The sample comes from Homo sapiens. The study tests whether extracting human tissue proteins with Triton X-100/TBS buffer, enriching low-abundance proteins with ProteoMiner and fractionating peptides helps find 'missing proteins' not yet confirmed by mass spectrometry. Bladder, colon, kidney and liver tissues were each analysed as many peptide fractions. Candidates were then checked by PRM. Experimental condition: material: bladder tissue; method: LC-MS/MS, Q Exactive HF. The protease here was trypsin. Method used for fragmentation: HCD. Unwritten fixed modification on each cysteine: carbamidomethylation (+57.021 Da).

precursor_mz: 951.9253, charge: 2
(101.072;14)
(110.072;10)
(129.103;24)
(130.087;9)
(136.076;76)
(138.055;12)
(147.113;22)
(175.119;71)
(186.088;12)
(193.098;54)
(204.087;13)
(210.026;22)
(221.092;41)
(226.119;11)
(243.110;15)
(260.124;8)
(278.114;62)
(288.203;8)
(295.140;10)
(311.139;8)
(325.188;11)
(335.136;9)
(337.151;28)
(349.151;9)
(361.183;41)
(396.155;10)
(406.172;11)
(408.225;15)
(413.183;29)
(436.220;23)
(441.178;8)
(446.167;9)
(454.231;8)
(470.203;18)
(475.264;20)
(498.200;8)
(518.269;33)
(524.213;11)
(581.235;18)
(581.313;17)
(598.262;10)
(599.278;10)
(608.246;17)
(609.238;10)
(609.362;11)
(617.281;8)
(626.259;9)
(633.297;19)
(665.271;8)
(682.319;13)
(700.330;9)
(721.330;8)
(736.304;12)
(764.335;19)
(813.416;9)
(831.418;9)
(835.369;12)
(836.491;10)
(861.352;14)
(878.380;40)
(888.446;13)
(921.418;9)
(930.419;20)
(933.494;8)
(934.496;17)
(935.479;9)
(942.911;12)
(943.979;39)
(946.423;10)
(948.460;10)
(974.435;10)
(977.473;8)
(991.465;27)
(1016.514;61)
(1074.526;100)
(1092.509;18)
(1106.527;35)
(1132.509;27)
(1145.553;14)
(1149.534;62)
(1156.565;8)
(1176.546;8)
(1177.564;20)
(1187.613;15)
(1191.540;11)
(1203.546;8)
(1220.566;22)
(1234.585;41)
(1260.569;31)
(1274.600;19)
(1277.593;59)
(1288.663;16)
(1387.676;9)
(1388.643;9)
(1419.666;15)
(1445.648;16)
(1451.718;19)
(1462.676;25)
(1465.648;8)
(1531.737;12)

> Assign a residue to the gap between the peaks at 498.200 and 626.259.
The difference is 128.059, which corresponds to glutamine (Q), residue mass 128.059.

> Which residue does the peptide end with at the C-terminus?
Arginine, symbol R.

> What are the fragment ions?
175.12 y1 +R | 361.18 y3 +GE | 518.27 y4 +R[Deamidated] | 633.30 y5 +D | 764.34 y6 +M | 878.38 y7 +N | 991.47 y8 +L | 1092.51 y9 +T | 1149.53 y10 +G | 1220.57 y11 +A | 1277.59 y12 +G | 1462.68 y14 +GQ | 221.09 b2 +GY | 278.11 b3 +G | 441.18 b4 +Y | 498.20 b5 +G | 626.26 b6 +Q | 861.35 y7-NH3 | 974.44 y8-NH3 | 1132.51 y10-NH3 | 1203.55 y11-NH3 | 1260.57 y12-NH3 | 1445.65 y14-NH3 | 608.25 b6-H2O | 609.24 b6-NH3 | 665.27 b7-H2O | 736.30 b8-H2O | 193.10 a2 | 413.18 a4 | 470.20 a5 | 598.26 a6 | 186.09 int. GQ | 243.11 int. GQG | 349.15 int. YGQ | 406.17 int. GYGQ | 101.07 imm(Q) | 136.08 imm(Y)

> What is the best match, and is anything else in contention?
GYGYGQGAGTLNMDR[Deamidated]GER, 99%

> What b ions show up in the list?
b2, b3, b4, b5 and b6.